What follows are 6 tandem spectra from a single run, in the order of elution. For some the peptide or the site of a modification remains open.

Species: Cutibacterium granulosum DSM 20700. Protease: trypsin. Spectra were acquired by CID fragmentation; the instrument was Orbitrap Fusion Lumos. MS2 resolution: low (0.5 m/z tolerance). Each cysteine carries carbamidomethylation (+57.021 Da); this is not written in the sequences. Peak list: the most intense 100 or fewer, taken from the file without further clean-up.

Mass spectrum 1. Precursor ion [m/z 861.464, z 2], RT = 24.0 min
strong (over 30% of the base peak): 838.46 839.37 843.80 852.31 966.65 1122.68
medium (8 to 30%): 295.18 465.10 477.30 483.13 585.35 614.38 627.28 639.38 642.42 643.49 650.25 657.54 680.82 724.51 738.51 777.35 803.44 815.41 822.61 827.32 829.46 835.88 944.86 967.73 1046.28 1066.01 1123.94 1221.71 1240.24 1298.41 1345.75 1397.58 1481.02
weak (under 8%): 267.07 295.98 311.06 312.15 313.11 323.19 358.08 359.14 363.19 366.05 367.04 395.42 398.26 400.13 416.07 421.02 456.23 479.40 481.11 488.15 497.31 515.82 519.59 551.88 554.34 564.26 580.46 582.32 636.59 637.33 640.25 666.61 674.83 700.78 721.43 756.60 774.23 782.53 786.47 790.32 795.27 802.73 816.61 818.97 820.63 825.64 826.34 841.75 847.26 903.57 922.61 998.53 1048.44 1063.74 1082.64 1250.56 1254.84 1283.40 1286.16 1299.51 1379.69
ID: AAVTGTVGVKPTYGGTSR
P(correct): 99%
Modified residues: none
Chemical formula: C74H124N22O25
Calculated mass: 1720.9108 Da
Precursor neutral mass: 1720.913 Da
Labelled peaks: y3 at 363.19 | y5 at 477.30 | y8 at 838.46 | y9 at 966.65 | y11 at 1122.68 | y12 at 1221.71 | y14 at 1379.69 | y15 at 1481.02 | b8 at 657.54 | b9 at 756.60 | b12 at 1082.64 | y7-NH3 at 724.51 | b7-H2O at 582.32 | b8-H2O at 639.38 | b9-H2O at 738.51 | parent-H2O++ at 852.31 | y8 isotope at 839.37 | y9 isotope at 967.73

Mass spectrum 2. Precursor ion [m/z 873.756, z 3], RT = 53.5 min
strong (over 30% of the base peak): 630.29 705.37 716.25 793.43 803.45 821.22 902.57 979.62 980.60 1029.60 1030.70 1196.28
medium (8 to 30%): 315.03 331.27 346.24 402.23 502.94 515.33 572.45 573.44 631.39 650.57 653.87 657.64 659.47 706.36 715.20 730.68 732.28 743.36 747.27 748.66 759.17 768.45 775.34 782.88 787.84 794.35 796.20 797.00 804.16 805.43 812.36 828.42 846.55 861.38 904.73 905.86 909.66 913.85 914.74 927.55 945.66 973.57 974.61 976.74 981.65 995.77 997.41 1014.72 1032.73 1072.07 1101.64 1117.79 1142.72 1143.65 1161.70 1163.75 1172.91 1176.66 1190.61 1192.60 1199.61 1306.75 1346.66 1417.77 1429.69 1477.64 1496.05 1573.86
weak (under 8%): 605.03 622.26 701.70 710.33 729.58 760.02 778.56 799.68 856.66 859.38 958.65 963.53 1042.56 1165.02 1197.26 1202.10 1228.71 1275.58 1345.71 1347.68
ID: VQSAPHQLLSEDN[Deamidated]GYWYGQVAGAK
P(correct): 80%
Precursor neutral mass: 2618.246 Da
Labelled peaks: y4 at 346.24 | y7 at 630.29 | y8 at 793.43 | y9 at 979.62 | y10 at 1142.72 | y11 at 1199.61 | y13 at 1429.69 | y13++ at 715.20 | y20++ at 1117.79 | y22++ at 1196.28 | b3 at 315.03 | b8 at 861.38 | b11 at 1190.61 | b14 at 1477.64 | b15++ at 821.22 | b16++ at 913.85 | b17++ at 995.77 | y8-H2O at 775.34 | b22-H2O++ at 1192.60 | y7 isotope at 631.39 | y8 isotope at 794.35

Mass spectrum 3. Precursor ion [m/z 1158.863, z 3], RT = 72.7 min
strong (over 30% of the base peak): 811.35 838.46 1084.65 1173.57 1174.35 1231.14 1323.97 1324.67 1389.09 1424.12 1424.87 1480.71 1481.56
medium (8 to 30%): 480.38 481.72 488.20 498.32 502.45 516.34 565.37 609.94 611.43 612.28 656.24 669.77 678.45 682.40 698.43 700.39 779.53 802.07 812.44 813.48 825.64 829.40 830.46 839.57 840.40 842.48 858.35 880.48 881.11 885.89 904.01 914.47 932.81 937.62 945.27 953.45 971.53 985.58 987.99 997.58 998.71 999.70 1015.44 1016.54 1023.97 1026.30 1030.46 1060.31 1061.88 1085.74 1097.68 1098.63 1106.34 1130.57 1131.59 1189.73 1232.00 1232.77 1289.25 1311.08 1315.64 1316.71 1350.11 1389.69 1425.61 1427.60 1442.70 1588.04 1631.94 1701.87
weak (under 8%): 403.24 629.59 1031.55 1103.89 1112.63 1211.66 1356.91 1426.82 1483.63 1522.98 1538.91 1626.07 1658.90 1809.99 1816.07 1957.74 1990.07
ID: TLSDVIAEWDPQACIQCGN[Deamidated]CAFVCPHGVIR
P(correct): 30%
Other candidates: TLSDVIAEWDPQ[Deamidated]ACIQCGNCAFVCPHGVIR 5%
Precursor neutral mass: 3473.567 Da
Labelled peaks, assuming the first: y6 at 678.45 | y7 at 838.46 | y8 at 937.62 | y9 at 1084.65 | y11 at 1315.64 | y16++ at 945.27 | y22++ at 1323.97 | y24++ at 1424.12 | b5 at 516.34 | b6 at 629.59 | b7 at 700.39 | b8 at 829.40 | b9 at 1015.44 | b10 at 1130.57 | b16++ at 914.47 | b5-H2O at 498.32 | b6-H2O at 611.43 | b7-H2O at 682.40 | b8-H2O at 811.35 | b9-H2O at 997.58 | b10-H2O at 1112.63 | b16-H2O at 1809.99 | b17-H2O++ at 985.58 | b6-H2O isotope at 612.28 | b8-H2O isotope at 812.44 | b8 isotope at 830.46 | y7 isotope at 839.57 | b9 isotope at 1016.54 | y9 isotope at 1085.74 | b10 isotope at 1131.59

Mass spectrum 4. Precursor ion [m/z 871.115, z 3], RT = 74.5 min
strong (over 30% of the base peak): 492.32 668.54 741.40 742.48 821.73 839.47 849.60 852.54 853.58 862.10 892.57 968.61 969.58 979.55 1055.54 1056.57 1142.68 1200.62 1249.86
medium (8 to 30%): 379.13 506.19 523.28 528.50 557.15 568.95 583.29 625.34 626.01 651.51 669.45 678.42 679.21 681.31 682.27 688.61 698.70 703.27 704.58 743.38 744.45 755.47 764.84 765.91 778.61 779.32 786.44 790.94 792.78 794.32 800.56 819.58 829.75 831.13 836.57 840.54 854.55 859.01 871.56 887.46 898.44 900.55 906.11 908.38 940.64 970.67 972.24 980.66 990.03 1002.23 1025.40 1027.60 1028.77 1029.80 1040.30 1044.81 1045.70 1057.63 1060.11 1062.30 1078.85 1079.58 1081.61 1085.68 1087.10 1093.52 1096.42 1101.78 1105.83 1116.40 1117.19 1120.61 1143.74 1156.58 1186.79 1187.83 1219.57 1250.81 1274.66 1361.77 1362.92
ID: LAVHLPGLDLANPIMPASGCFGFGR with an M+1 precursor
P(correct): 70%
Other candidates: LAVHLPGLDLAN[Deamidated]PIMPASGCFGFGR 15%
Protein: Dihydroorotate dehydrogenase (pyrD, A0A9X5LSU0)
Residues: 5-29
Precursor neutral mass: 2610.323 Da (M+1 peak)
Labelled peaks, assuming the first: y3 at 379.13 | y5 at 583.29 | y8 at 887.46 | y10 at 1055.54 | b15++ at 778.61 | b17-H2O++ at 853.58

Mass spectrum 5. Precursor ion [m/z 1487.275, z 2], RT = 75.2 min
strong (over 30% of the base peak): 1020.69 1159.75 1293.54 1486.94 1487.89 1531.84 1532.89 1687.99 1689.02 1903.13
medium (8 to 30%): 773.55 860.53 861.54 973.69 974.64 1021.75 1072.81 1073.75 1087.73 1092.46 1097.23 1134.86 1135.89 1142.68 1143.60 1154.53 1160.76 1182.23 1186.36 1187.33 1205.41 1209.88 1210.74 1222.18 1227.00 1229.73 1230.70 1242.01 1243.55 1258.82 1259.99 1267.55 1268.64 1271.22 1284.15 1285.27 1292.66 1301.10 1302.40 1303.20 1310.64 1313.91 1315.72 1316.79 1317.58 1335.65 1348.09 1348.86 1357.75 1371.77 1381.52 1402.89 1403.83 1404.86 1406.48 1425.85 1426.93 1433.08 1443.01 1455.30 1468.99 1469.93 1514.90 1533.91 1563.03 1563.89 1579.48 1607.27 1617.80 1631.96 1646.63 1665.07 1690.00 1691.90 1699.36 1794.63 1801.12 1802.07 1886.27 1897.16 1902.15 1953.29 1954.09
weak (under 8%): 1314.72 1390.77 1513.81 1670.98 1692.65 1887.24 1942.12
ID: FLQPDIDIETLGVESGVWLSNKVEQR with an M+1 precursor
P(correct): 98%
Modified residues: none
Chemical formula: C133H210N34O43
Calculated mass: 2971.5291 Da
Protein: Dihydroorotate dehydrogenase 2 (H641_03812, U1FC64)
Residues: 202-227
Precursor neutral mass: 2972.535 Da (M+1 peak)
Labelled peaks: y6 at 773.55 | y7 at 860.53 | y8 at 973.69 | y9 at 1159.75 | y10 at 1258.82 | y11 at 1315.72 | y12 at 1402.89 | y13 at 1531.84 | y15 at 1687.99 | y16 at 1801.12 | y17 at 1902.15 | y19++ at 1072.81 | y23++ at 1292.66 | y9-NH3 at 1142.68 | y13-NH3 at 1514.90 | y15-NH3 at 1670.98 | y7 isotope at 861.54 | y8 isotope at 974.64 | y9-NH3 isotope at 1143.60 | y9 isotope at 1160.76 | y10 isotope at 1259.99 | y11 isotope at 1316.79 | y12 isotope at 1403.83 | y13 isotope at 1532.89 | y15 isotope at 1689.02 | y16 isotope at 1802.07

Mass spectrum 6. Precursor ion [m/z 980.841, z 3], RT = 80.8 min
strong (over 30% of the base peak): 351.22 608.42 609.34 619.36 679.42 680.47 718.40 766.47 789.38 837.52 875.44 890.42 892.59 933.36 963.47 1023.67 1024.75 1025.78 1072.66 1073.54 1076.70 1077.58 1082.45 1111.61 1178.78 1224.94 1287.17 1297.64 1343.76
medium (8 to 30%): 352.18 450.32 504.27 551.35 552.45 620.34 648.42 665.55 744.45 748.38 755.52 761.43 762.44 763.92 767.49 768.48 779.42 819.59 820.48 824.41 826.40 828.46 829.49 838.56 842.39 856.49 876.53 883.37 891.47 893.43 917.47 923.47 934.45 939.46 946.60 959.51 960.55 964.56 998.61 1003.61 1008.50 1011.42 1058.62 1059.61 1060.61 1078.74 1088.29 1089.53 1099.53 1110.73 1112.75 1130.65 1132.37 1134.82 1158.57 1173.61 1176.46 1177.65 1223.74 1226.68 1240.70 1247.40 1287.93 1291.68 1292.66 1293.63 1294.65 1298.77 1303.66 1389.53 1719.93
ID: STFN[Deamidated]NTIIAITDPTGAVISWASAGTVGFK
P(correct): 45%
Other candidates: STFNN[Deamidated]TIIAITDPTGAVISWASAGTVGFK 45%
Protein: Small ribosomal subunit protein uS11 (rpsK, U1G9K7)
Residues: 30-58
Precursor neutral mass: 2939.501 Da
Labelled peaks, assuming the first: y3 at 351.22 | y4 at 450.32 | y5 at 551.35 | y6 at 608.42 | y7 at 679.42 | y8 at 766.47 | y9 at 837.52 | y10 at 1023.67 | y11 at 1110.73 | y12 at 1223.74 | y19++ at 933.36 | y26++ at 1303.66 | b7 at 779.42 | b8 at 892.59 | b9 at 963.47 | b10 at 1076.70 | b11 at 1177.65 | b12 at 1292.66 | b19++ at 959.51 | b21++ at 1088.29 | y8-H2O at 748.38 | y9-H2O at 819.59 | y9-NH3 at 820.48 | b6-H2O at 648.42 | b7-H2O at 761.43 | b7-NH3 at 762.44 | b9-NH3 at 946.60 | b10-H2O at 1058.62 | b10-NH3 at 1059.61 | y6 isotope at 609.34 | y8 isotope at 767.49 | y9 isotope at 838.56 | b8 isotope at 893.43 | b12 isotope at 1293.63